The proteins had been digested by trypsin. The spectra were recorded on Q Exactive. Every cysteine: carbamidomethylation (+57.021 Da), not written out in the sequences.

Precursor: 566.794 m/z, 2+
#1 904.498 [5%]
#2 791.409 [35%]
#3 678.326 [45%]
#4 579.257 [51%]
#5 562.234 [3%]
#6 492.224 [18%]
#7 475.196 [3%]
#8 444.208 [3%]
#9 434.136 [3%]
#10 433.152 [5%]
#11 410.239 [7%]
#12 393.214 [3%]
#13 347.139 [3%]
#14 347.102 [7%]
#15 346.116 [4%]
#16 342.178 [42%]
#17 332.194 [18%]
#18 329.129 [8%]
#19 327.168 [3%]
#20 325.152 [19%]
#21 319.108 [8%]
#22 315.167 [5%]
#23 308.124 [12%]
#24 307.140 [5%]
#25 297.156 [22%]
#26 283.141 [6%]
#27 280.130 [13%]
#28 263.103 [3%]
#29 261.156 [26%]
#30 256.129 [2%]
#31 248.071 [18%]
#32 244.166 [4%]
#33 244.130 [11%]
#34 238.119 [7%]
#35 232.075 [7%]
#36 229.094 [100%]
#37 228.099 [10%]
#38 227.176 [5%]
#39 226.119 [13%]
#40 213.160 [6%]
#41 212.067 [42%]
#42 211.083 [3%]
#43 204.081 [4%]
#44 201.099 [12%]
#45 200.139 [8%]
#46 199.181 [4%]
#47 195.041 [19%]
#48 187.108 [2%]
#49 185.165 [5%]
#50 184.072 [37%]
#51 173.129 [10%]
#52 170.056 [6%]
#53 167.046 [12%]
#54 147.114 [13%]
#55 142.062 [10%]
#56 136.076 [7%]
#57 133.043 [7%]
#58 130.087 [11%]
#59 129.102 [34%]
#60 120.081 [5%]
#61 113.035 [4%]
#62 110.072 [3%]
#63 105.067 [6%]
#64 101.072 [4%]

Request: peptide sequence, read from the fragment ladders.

The precursor at m/z 566.794 with charge 2+ has a neutral mass of 1131.573 Da.

y ions read from the C-terminal end; the starting point is water plus a proton (19.018):
y1 147.114: +128.096 = K
y2 261.156: +114.042 = N
y3 332.194: +71.038 = A
y4 492.224: +160.030 = C(+57.02)
y5 579.257: +87.033 = S
y6 678.326: +99.069 = V
y7 791.409: +113.083 = L/I
y8 904.498: +113.089 = L/I
Mass difference, last y ion to MH+: 228.08 = possibly M + P, or N + N (order not shown)

b series, reading in from the N-terminus, initial value a proton (1.007):
b2 229.094: +228.087 = possibly M + P, or N + N (order not shown)
b3 342.178: +113.084 = L/I

Result: [228.087]LLVSCANK, incomplete where a mass is shown. Any L could be I.

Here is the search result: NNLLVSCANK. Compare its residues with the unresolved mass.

Gap 228.087 -> NN (228.086)
Whole peptide: calculated 1131.571 Da, measured 1131.573.

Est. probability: 99%
Peaks accounted for: 147.114 = y1; 261.156 = y2; 332.194 = y3; 492.224 = y4; 579.257 = y5; 678.326 = y6; 791.409 = y7; 904.498 = y8; 229.094 = b2; 342.178 = b3; 129.102 = y1-H2O; 130.087 = y1-NH3; 244.130 = y2-NH3; 315.167 = y3-NH3; 475.196 = y4-NH3; 562.234 = y5-NH3; 211.083 = b2-H2O; 212.067 = b2-NH3; 325.152 = b3-NH3; 201.099 = a2; 185.165 = int. LV-CO; 187.108 = int. VS; 199.181 = int. LL-CO; 204.081 = int. CA-CO; 213.160 = int. LV; 227.176 = int. LL; 232.075 = int. CA; 248.071 = int. SC; 319.108 = int. SCA; 329.129 = int. VSC-H2O; 346.116 = int. CAN; 347.139 = int. VSC; 433.152 = int. SCAN; 133.043 = Imm-C(cam)